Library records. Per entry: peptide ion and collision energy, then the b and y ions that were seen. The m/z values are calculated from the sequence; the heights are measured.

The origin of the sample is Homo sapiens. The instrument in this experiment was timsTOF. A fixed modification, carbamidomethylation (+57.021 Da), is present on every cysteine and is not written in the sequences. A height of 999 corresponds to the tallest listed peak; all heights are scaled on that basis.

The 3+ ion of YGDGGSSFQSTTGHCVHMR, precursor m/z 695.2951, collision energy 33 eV
BEGIN PEAKS
221.092 ... 211 "b2"
306.159 ... 234 "y2"
336.119 ... 205 "b3"
393.140 ... 163 "b4"
443.218 ... 267 "y3"
448.703 ... 228 "y7^2"
450.162 ... 138 "b5"
499.226 ... 211 "y8^2"
537.194 ... 186 "b6"
542.287 ... 194 "y4"
549.750 ... 405 "y9^2"
593.266 ... 267 "y10^2"
624.226 ... 59 "b7"
657.296 ... 540 "y11^2"
691.784 ... 312 "b14^2"
702.317 ... 287 "y5"
730.830 ... 439 "y12^2"
774.346 ... 641 "y13^2"
817.862 ... 706 "y14^2"
839.376 ... 445 "y6"
846.372 ... 287 "y15^2"
874.883 ... 183 "y16^2"
896.398 ... 501 "y7"
899.353 ... 118 "b9"
932.397 ... 777 "y17^2"
960.907 ... 999 "y18^2"
997.445 ... 172 "y8"
1098.493 ... 160 "y9"
1185.525 ... 259 "y10"
1313.584 ... 98 "y11"
1460.652 ... 53 "y12"
END PEAKS

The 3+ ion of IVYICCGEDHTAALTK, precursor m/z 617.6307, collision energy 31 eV
BEGIN PEAKS
248.160 ... 353 "y2"
361.245 ... 313 "y3"
376.223 ... 455 "b3"
432.282 ... 309 "y4"
503.319 ... 260 "y5"
601.777 ... 353 "y11^2"
604.366 ... 318 "y6"
681.792 ... 999 "y12^2"
738.334 ... 343 "y13^2"
741.425 ... 264 "y7"
819.866 ... 813 "y14^2"
856.452 ... 113 "y8"
869.400 ... 358 "y15^2"
1042.516 ... 387 "y10"
1202.547 ... 137 "y11"
END PEAKS

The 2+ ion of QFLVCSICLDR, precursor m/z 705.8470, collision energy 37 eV
BEGIN PEAKS
290.146 ... 759 "y2"
389.218 ... 139 "b3"
488.287 ... 424 "b4"
563.261 ... 999 "y4"
763.377 ... 411 "y6"
923.407 ... 398 "y7"
1022.476 ... 126 "y8"
1135.560 ... 291 "y9"
1236.575 ... 139 "b10"
END PEAKS

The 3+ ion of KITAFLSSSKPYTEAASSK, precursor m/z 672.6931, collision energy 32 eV
BEGIN PEAKS
392.214 ... 430 "y4"
463.251 ... 601 "y5"
477.232 ... 837 "y9^2"
674.424 ... 447 "b6"
693.341 ... 463 "y7"
761.456 ... 715 "b7"
801.904 ... 479 "y15^2"
837.423 ... 837 "y16^2"
848.488 ... 845 "b8"
856.405 ... 284 "y8"
887.947 ... 999 "y17^2"
953.457 ... 252 "y9"
1063.615 ... 390 "b10"
END PEAKS